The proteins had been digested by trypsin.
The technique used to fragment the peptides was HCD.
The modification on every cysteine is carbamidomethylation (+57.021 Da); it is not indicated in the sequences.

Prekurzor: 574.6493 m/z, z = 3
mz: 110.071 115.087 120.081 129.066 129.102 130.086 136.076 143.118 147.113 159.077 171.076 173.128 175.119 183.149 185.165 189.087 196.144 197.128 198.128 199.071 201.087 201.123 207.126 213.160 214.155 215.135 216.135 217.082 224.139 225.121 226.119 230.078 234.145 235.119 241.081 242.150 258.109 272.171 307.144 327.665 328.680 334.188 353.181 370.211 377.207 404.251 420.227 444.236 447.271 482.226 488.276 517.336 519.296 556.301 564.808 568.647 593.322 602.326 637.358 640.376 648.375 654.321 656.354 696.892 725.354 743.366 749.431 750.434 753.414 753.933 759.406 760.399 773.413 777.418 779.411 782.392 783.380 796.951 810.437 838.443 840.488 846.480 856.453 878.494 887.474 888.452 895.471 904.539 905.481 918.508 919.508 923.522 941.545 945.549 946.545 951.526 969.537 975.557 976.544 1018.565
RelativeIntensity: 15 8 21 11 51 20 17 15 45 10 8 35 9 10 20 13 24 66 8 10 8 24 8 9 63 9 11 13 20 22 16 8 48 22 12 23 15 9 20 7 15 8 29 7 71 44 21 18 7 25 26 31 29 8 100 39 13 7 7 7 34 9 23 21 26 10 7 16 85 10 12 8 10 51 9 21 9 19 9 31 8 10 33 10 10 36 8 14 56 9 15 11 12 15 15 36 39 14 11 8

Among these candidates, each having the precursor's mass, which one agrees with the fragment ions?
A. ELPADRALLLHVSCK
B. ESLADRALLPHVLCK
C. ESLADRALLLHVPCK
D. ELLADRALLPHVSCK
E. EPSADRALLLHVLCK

Pick B, ESLADRALLPHVLCK.

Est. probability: 99%
Marked peaks:
y6: 753.41
y6++: 377.21
y1-H2O: 129.10
y1: 147.11
b9: 969.54
parent-H2O+++: 568.65
b9-H2O: 951.53
b8: 856.45
b8-H2O: 838.44
y4: 519.30
b7-H2O: 725.35
y5: 656.35
y3: 420.23
y12++: 696.89
y1-NH3: 130.09
y2: 307.14
y14++: 796.95
y5++: 328.68
immonium H: 110.07
b2: 217.08
a2: 189.09
b11-H2O++: 593.32
a9: 941.55
b7: 743.37
b2-H2O: 199.07
b6-H2O: 654.32
b14-H2O++: 779.41
int(PHV): 334.19
int(LPHV): 447.27
b6-H2O++: 327.67
b11++: 602.33
Probably co-isolated: QLQEMLGLSK/2 at m/z 573.81, with y2 234.15, b2 242.15, b3 370.21, y4 404.25, y5 517.34, y6 648.38, y7 777.42, y8 905.48, y9 1018.57